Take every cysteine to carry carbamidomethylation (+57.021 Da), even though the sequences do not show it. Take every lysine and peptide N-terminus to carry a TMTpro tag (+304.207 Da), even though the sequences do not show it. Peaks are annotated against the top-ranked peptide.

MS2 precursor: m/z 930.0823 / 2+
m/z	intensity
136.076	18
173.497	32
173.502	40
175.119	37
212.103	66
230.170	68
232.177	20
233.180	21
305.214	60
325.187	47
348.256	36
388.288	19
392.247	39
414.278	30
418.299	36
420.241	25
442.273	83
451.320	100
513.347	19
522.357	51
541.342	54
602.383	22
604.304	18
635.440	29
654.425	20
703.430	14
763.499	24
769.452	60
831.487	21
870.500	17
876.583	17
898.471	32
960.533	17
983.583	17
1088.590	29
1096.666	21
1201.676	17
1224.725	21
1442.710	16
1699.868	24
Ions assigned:
- y_1, 451.320
- y_2, 522.357
- y_3, 635.440
- y_4, 763.499
- y_5, 876.583
- b_1, 442.273
- b_2, 541.342
- b_3, 654.425
- b_4, 769.452
- b_5, 870.500
- b_6, 983.583
- b_7, 1096.666
- b_8, 1224.725
- a_1, 414.278
- a_2, 513.347
- whole tag, 305.214
Sequences that fit:
1. HVLDTLIQLAK 0.99
Modified residues: only the fixed ones; Elemental formula: C73[13C]14H149N17[15N]4O22; Calculated mass: 1858.1537 Da; Explained intensity: 47%; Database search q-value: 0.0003; Observed mass: 1858.150 Da; Residues the ladder does not order: none

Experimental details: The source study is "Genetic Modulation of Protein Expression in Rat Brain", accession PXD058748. In terms of species, the sample is from Rattus norvegicus. Recorded for this sample: material: whole brain. Proteolysis was carried out with trypsin. Peptides were fragmented with HCD and the spectra were recorded on Orbitrap Fusion.